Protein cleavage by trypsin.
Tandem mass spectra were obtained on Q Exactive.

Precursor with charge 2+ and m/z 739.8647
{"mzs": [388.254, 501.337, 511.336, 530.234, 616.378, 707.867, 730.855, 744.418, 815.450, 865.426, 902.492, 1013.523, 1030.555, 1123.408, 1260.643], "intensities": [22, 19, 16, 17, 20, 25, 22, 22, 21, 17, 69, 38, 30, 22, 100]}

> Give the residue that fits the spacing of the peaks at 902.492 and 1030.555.
The separation is 128.063, consistent with glutamine (Q) at residue mass 128.059.

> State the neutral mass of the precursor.
The m/z less the proton mass (1.00728), all multiplied by 2, is 1477.715 Da.

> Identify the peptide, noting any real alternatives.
{"AM(ox)TEQSAQDLLQK": "99%"}

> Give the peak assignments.
- 1260.643: y11
- 902.492: y8
- 1013.523: y9-NH3
- 1030.555: y9
- 388.254: y3
- 730.855: prec-H2O²⁺
- 744.418: y6
- 815.450: y7
- 616.378: y5
- 501.337: y4

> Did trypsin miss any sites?
The peptide contains none.

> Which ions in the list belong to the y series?
y3, y4, y5, y6, y7, y8, y9 and y11.